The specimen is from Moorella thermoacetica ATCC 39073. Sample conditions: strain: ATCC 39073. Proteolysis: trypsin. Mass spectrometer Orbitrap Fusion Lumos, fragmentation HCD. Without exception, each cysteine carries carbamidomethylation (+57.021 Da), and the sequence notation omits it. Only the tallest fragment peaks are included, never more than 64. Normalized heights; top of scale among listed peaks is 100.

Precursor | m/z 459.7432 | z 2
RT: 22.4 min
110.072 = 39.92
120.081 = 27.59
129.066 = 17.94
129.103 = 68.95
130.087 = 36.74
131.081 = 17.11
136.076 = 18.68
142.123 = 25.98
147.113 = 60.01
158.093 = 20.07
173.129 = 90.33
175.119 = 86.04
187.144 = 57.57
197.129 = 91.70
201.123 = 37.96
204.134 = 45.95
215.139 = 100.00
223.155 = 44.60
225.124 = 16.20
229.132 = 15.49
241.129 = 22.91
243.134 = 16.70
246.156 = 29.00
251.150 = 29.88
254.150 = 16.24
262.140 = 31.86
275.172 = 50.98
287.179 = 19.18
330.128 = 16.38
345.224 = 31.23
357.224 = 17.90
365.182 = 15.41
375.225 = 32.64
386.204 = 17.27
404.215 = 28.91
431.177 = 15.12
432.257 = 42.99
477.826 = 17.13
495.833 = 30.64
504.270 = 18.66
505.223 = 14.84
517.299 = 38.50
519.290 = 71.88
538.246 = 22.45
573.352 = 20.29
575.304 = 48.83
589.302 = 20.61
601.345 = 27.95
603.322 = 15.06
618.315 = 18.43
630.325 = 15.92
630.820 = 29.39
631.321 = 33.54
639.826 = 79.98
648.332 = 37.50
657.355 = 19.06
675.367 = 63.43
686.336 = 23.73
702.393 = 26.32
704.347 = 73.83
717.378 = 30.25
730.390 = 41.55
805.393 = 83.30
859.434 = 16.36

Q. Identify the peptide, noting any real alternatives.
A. LTEAELDK
Probability correct: 99%

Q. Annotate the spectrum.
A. b2 at 215.139 | b2-18 at 197.129 | y7 at 805.393 | y6 at 704.347 | y1-18 at 129.103 | y1 at 147.113 | a2 at 187.144 | y5 at 575.304 | y1-17 at 130.087 | y3 at 375.225 | y2 at 262.140 | y6-18 at 686.336 | y4 at 504.270 | int(EAE) at 330.128 | int(TEAE) at 431.177

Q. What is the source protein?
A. 2-isopropylmalate synthase (leuA, Q2RG97), residues 351 to 358 (not unique: other genes encoding it, 1).

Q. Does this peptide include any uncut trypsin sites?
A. Missed cleavages: none.